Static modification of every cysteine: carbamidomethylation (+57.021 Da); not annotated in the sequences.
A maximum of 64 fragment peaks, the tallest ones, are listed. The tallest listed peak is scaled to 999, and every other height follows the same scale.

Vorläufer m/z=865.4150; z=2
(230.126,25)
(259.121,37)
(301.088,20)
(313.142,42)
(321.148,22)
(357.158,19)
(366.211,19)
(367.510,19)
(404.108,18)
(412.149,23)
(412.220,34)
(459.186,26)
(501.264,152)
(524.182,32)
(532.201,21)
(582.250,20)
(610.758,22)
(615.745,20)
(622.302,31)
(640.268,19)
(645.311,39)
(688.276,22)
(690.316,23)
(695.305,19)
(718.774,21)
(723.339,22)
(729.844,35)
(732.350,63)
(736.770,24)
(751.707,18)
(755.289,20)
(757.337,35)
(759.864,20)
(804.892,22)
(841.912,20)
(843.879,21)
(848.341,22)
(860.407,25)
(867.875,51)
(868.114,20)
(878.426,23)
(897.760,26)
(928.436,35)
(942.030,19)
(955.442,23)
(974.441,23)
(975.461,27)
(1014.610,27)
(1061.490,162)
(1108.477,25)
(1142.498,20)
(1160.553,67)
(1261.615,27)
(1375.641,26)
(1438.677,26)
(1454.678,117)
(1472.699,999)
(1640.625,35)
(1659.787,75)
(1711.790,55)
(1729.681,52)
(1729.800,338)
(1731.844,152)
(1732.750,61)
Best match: AWPNTVSNQSGSPQEK, 99%
Monoisotopic mass: 1728.8067 Da
Precursor error: +5.0 ppm
Share of listed intensity explained: 59%
Bond coverage: 11 of 15
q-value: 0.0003
From protein: Spermatogenesis associated 31 subfamily D, member 1D (Spata31d1d, E9Q5W2)
Organism: Mus musculus
Measured neutral mass: 1728.815 Da
Stretches of unproven order: A1-W2, G11-S12, P13-Q14, E15-K16
Fragment assignments: a2 at 230.126, int(PNTV) at 412.220, y4 at 501.264, y12-H2O^2+ at 622.302, y6 at 645.311, y7 at 732.350, y8 at 860.407, y9 at 974.441, y10 at 1061.490, y11 at 1160.553, y12 at 1261.615, y13 at 1375.641, b14 at 1454.678, y14 at 1472.699, prec at 1729.800

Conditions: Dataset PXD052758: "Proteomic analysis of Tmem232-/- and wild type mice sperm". The origin of the sample is Mus musculus. Conditions of this sample: material: sperm from caudal epididymis; time: 8 weeks old; multiplexed genotypes: Tmem232 knockout and wild type. Digestion of the proteins employed trypsin. The peptides were measured on timsTOF Pro. Where isotope peaks gave a fragment's charge, it was converted to its singly charged m/z.